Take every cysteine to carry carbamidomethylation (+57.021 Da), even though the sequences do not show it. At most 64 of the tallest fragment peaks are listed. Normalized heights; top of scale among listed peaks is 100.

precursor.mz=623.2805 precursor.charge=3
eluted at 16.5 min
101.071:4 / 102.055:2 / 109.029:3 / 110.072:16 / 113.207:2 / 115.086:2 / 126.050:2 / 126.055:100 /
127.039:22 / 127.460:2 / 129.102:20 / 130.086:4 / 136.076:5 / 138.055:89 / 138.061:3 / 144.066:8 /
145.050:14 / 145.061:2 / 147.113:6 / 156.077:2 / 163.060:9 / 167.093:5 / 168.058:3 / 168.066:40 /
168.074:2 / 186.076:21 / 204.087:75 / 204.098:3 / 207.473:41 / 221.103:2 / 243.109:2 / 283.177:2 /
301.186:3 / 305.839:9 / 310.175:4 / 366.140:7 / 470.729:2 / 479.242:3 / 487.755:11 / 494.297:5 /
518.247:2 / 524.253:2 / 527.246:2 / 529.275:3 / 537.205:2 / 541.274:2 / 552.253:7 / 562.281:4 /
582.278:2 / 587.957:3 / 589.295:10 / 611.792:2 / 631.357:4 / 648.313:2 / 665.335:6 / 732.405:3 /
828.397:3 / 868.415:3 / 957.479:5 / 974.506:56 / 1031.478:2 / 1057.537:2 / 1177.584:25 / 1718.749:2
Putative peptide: N(+892.32)QTHAIYK with an M+1 precursor
Match probability: 90%
Chemical formula: C77H123N15O38
Calculated mass: 1865.8153 Da
Intensity explained: 61%
Bond coverage: 6 of 7
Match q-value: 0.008
Protein match: Pancreatic secretory granule membrane major glycoprotein GP2 (GP2, P55259)
Position in protein: 291-298
Species: Homo sapiens
Neutral mass: 1866.820 Da (M+1 peak)
Peaks accounted for:
| m/z | ion |
|---|---|
| 101.07 | Q immonium |
| 110.07 | H immonium |
| 129.10 | y1-H2O |
| 130.09 | y1-NH3 |
| 136.08 | Y immonium |
| 138.06 | HexNAc fragment oxonium |
| 144.07 | HexNAc fragment oxonium |
| 147.11 | y1 |
| 168.07 | HexNAc-2H2O oxonium |
| 186.08 | HexNAc-H2O oxonium |
| 204.09 | HexNAc oxonium |
| 243.11 | b2 |
| 310.18 | y2 |
| 366.14 | HexHexNAc oxonium |
| 487.76 | Y0++ |
| 494.30 | y4 |
| 552.25 | b5 |
| 589.30 | Y1++ |
| 631.36 | y5 |
| 648.31 | b6-NH3 |
| 665.34 | b6 |
| 732.41 | y6 |
| 828.40 | b7 |
| 974.51 | Y0 |
| 1177.58 | Y1 |

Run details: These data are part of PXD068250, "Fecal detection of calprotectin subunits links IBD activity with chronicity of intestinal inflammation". Material from Homo sapiens was analysed. Digest: trypsin. The instrument was Orbitrap Eclipse, and the fragmentation method was HCD.